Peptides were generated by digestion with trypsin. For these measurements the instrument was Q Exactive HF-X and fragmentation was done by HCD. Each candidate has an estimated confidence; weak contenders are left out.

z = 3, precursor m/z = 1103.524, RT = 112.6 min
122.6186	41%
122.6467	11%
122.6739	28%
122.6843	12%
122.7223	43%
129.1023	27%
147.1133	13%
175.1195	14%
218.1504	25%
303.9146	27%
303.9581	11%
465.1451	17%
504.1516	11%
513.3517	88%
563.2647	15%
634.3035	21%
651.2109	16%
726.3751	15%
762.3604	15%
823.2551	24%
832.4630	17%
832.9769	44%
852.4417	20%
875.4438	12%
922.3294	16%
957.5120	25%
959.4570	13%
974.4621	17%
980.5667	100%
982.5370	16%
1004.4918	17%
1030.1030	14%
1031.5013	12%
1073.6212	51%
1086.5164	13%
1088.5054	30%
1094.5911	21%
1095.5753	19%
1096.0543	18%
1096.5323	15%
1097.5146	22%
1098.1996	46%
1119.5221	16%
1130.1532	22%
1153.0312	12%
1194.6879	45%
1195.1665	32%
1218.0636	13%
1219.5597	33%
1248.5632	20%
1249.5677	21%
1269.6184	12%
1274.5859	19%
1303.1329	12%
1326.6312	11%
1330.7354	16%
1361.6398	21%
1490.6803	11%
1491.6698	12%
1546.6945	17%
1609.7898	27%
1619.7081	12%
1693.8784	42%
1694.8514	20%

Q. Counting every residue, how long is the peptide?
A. Residues: 28.

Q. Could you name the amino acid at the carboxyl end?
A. Lysine, i.e. K.

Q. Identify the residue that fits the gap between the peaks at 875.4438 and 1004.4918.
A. That is a gap of 129.0480, so it matches glutamate (E) (residue mass 129.0426).

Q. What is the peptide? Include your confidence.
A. RALETQMEEMKTQLEELEDELQATEDAK - confident, 99%

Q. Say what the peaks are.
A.
- y1-H2O, 129.10
- y1, 147.11
- y2, 218.15
- y5, 563.26
- y6, 634.30
- y7, 762.36
- y8, 875.44
- b8, 959.46
- b16++, 974.46
- y9, 1004.49
- b18-H2O++, 1086.52
- b9, 1088.51
- parent-H2O+++, 1097.51
- y10, 1119.52
- b19++, 1153.03
- b10, 1219.56
- y11, 1248.56
- y11 iso1, 1249.57
- y12, 1361.64
- y13, 1490.68
- y14, 1619.71